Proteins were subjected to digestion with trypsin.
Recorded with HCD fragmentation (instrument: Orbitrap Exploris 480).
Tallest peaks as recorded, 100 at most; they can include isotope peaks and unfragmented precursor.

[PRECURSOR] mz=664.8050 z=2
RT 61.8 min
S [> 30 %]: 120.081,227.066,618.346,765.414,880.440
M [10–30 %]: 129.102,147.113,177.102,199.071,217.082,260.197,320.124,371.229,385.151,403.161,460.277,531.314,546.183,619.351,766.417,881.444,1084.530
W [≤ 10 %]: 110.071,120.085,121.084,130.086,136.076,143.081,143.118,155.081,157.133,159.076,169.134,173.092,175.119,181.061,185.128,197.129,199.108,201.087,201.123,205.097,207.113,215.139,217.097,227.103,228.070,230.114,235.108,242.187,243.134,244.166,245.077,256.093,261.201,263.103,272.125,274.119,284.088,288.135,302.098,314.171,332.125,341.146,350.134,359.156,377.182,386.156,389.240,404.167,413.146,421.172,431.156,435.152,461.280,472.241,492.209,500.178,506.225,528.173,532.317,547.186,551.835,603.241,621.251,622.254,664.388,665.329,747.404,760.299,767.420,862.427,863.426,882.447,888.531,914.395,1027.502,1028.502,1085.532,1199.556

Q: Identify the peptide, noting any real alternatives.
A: EDGFDFSAAELK
Conf.: near certain

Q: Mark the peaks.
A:
120.081,imm F
121.084,imm F+i
129.102,y1-18
130.086,y1-17
143.081,internal AA
147.113,y1
159.076,internal SA
173.092,internal AE-28
177.102,internal GF-28
201.087,internal AE
205.097,internal GF
207.113,internal FS-28
215.139,internal EL-28
217.082,a2
217.097,internal FS-18
227.066,b2-18
228.070,b2-18+i
230.114,internal SAA
235.108,internal FS
242.187,y2-18
243.134,internal EL
245.077,b2
260.197,y2
261.201,y2+i
263.103,internal FD
272.125,internal AAE
284.088,b3-18
302.098,b3
314.171,internal AEL
320.124,internal DGF
332.125,internal DFS-18
350.134,internal DFS
359.156,internal SAAE
371.229,y3-18
377.182,internal FSAA
389.240,y3
421.172,internal DFSA
431.156,b4-18
435.152,internal DGFD
460.277,y4
461.280,y4+i
531.314,y5
532.317,y5+i
546.183,b5-18
547.186,b5-18+i
618.346,y6
619.351,y6+i
747.404,y7-18
765.414,y7
766.417,y7+i
767.420,y7+2i
862.427,y8-18
863.426,y8-18+i
880.440,y8
881.444,y8+i
882.447,y8+2i
1027.502,y9
1028.502,y9+i
1084.530,y10
1085.532,y10+i
1199.556,y11

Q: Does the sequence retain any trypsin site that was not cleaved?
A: Zero.

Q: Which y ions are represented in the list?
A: y1, y2, y3, y4, y5, y6, y7, y8, y9, y10 and y11.